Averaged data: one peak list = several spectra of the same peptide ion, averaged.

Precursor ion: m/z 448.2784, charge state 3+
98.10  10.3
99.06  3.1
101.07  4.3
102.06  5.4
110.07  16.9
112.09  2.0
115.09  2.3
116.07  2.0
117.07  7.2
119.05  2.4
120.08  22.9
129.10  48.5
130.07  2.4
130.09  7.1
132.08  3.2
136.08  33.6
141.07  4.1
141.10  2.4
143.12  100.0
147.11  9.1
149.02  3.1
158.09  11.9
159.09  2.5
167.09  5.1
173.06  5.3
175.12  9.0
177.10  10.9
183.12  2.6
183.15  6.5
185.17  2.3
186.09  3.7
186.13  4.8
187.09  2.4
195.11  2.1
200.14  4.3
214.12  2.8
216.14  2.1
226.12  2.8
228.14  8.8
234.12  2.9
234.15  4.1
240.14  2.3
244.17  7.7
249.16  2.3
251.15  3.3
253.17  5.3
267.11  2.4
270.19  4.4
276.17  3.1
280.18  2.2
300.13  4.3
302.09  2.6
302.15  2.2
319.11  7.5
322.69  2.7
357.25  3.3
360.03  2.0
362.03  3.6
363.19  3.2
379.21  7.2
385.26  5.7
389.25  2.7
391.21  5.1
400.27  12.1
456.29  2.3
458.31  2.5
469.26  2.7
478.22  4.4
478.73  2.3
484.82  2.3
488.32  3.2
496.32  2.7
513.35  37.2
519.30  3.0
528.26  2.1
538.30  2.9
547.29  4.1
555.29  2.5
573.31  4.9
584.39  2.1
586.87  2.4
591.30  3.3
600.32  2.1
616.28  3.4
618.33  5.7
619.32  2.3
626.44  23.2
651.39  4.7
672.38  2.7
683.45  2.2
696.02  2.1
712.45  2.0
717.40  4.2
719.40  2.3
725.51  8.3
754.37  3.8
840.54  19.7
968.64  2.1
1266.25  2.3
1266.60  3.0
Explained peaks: 112.09 -> Imm-R-NH3; 120.08 -> Imm-F; 129.10 -> y1-H2O+; 130.09 -> y1-NH3+; 143.12 -> a1+; 147.11 -> y1+; 200.14 -> a2+; 228.14 -> b2+; 244.17 -> y2+; 270.19 -> int(IR); 276.17 -> int(FK); 400.27 -> y3+; 456.29 -> int(KDVL); 484.82 -> y8++; 496.32 -> y4-NH3+; 513.35 -> y4+; 586.87 -> y10++; 600.32 -> b5-H2O+; 618.33 -> b5+; 619.32 -> b5+ 13C; 626.44 -> y5+; 717.40 -> b6+; 725.51 -> y6+; 840.54 -> y7+; 968.64 -> y8+
Suggested sequence: [Carbamidomethyl]-LGFKDVLIRPK
Conf.: 99%
Chemical formula: C63H107N17O15; Intensity explained: 51%; Source protein: GMP reductase (guaC, P60560); Protein positions: 9-19; Protein's organism: Escherichia coli; Residues the ladder does not order: none

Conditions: Taxonomy: Escherichia coli. These are HCD spectra.